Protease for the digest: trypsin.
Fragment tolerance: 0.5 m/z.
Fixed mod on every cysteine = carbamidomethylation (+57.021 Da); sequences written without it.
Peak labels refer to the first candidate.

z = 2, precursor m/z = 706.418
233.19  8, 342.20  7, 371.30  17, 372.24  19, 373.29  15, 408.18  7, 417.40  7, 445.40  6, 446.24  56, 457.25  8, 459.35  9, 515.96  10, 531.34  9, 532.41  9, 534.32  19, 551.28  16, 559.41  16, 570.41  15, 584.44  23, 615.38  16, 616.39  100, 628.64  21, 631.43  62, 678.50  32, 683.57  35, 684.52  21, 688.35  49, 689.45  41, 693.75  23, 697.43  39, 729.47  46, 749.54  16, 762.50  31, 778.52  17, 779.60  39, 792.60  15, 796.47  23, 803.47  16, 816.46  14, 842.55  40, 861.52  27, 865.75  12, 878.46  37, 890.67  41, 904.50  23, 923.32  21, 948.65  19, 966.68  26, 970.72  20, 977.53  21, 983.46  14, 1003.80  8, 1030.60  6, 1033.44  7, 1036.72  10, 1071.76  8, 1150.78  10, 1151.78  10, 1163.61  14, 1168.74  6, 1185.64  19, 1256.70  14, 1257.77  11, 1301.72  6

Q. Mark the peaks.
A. y3+ +FNR(+10) = 446.24, y4+ +I = 559.41, y5+ +G = 616.39, y6+ +I = 729.47, y7+ +L = 842.55, y8+ +Q = 970.72, y9+ +T = 1071.76, y10+ +N = 1185.64, b5+ = 570.41, b6+ +L = 683.57, b7+ +I = 796.47, b9+ +GI = 966.68, y10-NH3+ = 1168.74, b7-H2O+ = 778.52, b9-H2O+ = 948.65, parent-H2O++ = 697.43

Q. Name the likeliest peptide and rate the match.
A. ILNTQLIGIFNR(+10) [0.99]